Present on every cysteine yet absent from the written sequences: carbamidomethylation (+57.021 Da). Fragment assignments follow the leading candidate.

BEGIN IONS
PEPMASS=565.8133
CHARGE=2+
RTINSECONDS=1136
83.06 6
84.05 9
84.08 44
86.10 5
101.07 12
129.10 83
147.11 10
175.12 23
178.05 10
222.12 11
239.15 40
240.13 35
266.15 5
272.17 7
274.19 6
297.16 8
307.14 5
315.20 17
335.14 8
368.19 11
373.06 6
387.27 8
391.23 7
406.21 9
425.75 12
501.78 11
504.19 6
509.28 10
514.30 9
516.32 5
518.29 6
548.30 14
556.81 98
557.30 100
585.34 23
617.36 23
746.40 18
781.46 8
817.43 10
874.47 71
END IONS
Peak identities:
- 84.05: E-H2O immonium
- 84.08: K-NH3 immonium
- 86.10: L/I immonium
- 101.07: a1
- 175.12: y1
- 239.15: b2-H2O
- 240.13: b2-NH3
- 274.19: y2
- 297.16: b3-NH3
- 368.19: b4-NH3
- 387.27: y3
- 501.78: y9 2+
- 516.32: y4
- 556.81: parent-H2O 2+
- 557.30: parent-NH3 2+
- 617.36: y5
- 746.40: y6
- 874.47: y8
Call: QKGAETELVR (almost certain)
PTMs: none | Calculated monoisotopic mass: 1129.6091 Da | Precursor error: +2.6 ppm | Bonds covered: 8 of 9 | Protein match: 28S rRNA (cytosine(4447)-C(5))-methyltransferase (NOP2, P46087) | Neutral mass: 1129.612 Da | Order not fixed by the main ion series: G3-A4

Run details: The sample was sourced from Homo sapiens. Sample conditions: treatment: SP1 motif DNA; method: label-free; reduction/alkylation: DTT and iodoacetamide. The peptides come from proteins digested with trypsin. For these spectra the fragmentation method was HCD.